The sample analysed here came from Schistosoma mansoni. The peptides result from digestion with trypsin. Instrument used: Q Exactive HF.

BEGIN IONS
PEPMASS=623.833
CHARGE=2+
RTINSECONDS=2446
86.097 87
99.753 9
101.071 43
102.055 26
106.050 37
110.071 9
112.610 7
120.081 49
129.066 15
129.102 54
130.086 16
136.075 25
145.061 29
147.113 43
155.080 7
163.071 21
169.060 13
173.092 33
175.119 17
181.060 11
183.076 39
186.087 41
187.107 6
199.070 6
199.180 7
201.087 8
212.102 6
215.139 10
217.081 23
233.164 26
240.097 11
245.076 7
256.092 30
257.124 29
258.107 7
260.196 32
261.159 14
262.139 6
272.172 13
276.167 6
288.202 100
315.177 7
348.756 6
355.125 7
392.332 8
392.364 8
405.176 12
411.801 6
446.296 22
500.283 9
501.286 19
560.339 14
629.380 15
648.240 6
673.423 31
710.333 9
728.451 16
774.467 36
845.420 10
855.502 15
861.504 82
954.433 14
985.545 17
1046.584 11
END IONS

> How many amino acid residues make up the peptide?
It has 12 residues.

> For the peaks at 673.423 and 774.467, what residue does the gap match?
The spacing of 101.044 matches threonine (T), whose residue mass is 101.048.

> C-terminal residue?
Lysine, symbol K.

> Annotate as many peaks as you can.
immonium L/I	86.10
immonium Q	101.07
a1	102.06
y1-H2O	129.10
y1-NH3	130.09
y1	147.11
a2	173.09
b2-H2O	183.08
b2	201.09
b3-H2O	240.10
int AGQ	257.12
b3	258.11
y2	260.20
y4	446.30
y5	560.34
y6	673.42
y7	774.47
y8	861.50
y10	1046.58

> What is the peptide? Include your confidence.
1) EAGQSTLNSVLK (high, 99%)

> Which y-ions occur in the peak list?
y1, y2, y4, y5, y6, y7, y8 and y10.

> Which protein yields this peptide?
DnaJ homolog subfamily C member 1 (A0A5K4FF38), residues 267 to 278; it is shared, with other genes numbering 1.

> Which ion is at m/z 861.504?
The peak at m/z 861.504 comes from y8, that is, the last 8 residues (STLNSVLK), charge 1+.